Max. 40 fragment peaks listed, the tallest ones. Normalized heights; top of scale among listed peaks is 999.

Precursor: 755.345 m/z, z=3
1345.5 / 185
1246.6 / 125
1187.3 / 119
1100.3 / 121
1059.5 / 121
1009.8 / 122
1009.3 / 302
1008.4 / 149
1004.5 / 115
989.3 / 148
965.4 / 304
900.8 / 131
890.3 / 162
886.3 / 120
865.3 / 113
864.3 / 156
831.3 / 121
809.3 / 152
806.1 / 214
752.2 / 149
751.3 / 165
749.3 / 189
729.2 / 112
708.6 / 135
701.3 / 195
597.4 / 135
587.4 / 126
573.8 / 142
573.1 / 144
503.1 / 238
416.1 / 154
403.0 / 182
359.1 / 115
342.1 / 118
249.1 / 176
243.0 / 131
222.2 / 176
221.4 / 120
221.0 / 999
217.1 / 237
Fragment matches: 359.1 = y3 +PDK; 416.1 = y4 +G; 503.1 = y5 +S; 749.3 = y7 +FV; 864.3 = y8 +D; 965.4 = y9 +T; 751.3 = y14^2; 900.8 = y17^2 +ADL; 1008.4 = y19^2 +SE; 249.1 = b2 +TF; 1059.5 = b20^2; 342.1 = y3-NH3; 221.0 = a2
Proposed sequence: TFSEADLGVDEITDFVSGPDK with a sodium ion in place of a proton (+21.982 Da) (unlocalised)
Confidence: 0.90
Measured neutral mass: 2263.013 Da

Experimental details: The biological material was derived from Trichodesmium erythraeum IMS101. Recorded for this sample: strain: IMS101. Peptides were produced with trypsin as the protease. Instrument for these spectra: Orbitrap Fusion. Fragments were measured at unit resolution, so match them within 0.5 m/z.